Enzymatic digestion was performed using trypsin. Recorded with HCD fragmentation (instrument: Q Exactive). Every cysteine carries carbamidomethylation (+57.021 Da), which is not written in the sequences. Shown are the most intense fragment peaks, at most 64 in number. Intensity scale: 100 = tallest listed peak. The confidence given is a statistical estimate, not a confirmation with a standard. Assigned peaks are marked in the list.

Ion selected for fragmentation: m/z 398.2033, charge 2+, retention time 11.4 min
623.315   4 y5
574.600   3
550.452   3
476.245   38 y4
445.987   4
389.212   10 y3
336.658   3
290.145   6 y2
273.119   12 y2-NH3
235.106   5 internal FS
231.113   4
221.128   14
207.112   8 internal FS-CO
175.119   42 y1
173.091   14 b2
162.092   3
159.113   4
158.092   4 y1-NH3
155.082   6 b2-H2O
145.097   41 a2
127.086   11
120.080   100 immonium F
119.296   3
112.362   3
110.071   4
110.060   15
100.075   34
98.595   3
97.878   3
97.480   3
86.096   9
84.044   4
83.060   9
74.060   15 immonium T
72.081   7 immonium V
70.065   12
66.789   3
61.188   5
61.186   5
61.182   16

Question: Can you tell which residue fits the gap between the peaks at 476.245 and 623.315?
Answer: The spacing comes out at 147.070. That corresponds to phenylalanine (F), residue mass 147.068.

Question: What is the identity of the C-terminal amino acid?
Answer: Arginine [R].

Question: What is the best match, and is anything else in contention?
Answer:
- ATFSVDR (near certain)

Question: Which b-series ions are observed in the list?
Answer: b2.

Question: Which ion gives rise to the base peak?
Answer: The ion observed at m/z 120.080 is immonium F. It represents the immonium ion of phenylalanine.